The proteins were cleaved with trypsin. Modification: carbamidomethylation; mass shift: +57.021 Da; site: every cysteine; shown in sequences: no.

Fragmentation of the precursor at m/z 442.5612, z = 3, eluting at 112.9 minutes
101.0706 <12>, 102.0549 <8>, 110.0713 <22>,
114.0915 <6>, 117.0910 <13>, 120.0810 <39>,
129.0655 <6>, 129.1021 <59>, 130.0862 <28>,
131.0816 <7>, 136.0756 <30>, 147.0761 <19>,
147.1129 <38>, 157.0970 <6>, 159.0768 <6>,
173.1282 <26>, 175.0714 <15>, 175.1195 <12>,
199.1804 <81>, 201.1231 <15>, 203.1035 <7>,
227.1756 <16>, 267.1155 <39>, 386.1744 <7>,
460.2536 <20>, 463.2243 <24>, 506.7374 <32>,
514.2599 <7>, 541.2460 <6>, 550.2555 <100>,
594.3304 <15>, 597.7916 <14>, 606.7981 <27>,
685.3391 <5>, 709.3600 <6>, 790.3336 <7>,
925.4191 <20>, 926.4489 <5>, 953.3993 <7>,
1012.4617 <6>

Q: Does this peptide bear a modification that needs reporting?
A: No.

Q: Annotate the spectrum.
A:
| m/z | ion |
|---|---|
| 147.1129 | y(1) |
| 594.3304 | y(4) |
| 709.3600 | y(5) |
| 925.4191 | y(7) |
| 463.2243 | y(7)^2 |
| 1012.4617 | y(8) |
| 506.7374 | y(8)^2 |
| 550.2555 | y(9)^2 |
| 606.7981 | y(10)^2 |
| 227.1756 | b(2) |
| 129.1021 | y(1)-H2O |
| 130.0862 | y(1)-NH3 |
| 147.0761 | y(2)-NH3^2 |
| 541.2460 | y(9)-H2O^2 |
| 597.7916 | y(10)-H2O^2 |
| 199.1804 | a(2) |
| 173.1282 | int(LS-CO) |
| 175.0714 | int(SS) |
| 201.1231 | int(LS) |
| 101.0706 | imm Q |
| 102.0549 | imm E |
| 136.0756 | imm Y |

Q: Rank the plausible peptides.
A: LLSSSEDRQYK - 99%

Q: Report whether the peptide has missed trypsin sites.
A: The number of missed sites is 1: after R8.

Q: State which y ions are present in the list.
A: y1, y4, y5, y7, y8, y9 and y10.

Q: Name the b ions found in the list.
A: b2.

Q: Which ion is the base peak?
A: Identity of m/z 550.2555: y(9)^2 - the last 9 residues (SSSEDRQYK), charge 2+.